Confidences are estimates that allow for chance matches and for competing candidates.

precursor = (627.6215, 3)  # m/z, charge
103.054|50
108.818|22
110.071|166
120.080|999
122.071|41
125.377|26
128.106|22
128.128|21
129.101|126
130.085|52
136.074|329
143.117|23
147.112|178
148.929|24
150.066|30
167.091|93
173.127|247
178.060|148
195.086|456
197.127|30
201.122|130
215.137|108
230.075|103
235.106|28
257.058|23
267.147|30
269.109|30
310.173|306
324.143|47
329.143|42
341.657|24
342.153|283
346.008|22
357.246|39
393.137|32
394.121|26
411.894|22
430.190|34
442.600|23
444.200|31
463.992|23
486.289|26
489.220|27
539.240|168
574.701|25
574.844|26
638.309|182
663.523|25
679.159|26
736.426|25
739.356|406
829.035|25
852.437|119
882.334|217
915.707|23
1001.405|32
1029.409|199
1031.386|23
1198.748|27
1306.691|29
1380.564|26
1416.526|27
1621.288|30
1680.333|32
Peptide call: GHFFYDDFLTVNDYK
Confidence in the match: firm, 99%
Mods: none
Calculated mass: 1879.8417 Da
Precursor mass error: +0.5 ppm
Intensity explained: 82%
Source protein: Bm4431 (Bma-dhs-2.5, A0A0H5S4H6)
Position in protein: 126-140
Organism: Brugia malayi
Measured neutral mass: 1879.843 Da
Order not fixed by the main ion series: G1-H2, Y5-D7, N12-D13
Peak assignments: 110.071 imm. H, 120.080 imm. F, 129.101 y1-18, 130.085 y1-17, 136.074 imm. Y, 147.112 y1, 167.091 a2, 173.127 TV-28 internal, 195.086 b2, 197.127 LT-18 internal, 201.122 TV internal, 215.137 LT internal, 230.075 ND internal, 310.173 y2, 324.143 b3-18, 329.143 VND internal, 342.153 b3, 393.137 NDY internal, 394.121 YDD internal, 430.190 TVND internal, 489.220 b4, 539.240 y4, 638.309 y5, 739.356 y6, 852.437 y7, 882.334 b7, 1001.405 a8, 1029.409 b8

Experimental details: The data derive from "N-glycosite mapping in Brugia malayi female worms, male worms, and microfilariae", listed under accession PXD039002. This one is from Brugia malayi. Recorded for this sample: material: whole worms; time: adult female; treatment: PNGase F deglycosylation in 18O water; extract: total tryptic peptides (no enrichment). Digestion protease: trypsin. Fragmentation was carried out by HCD, with Q Exactive as the instrument.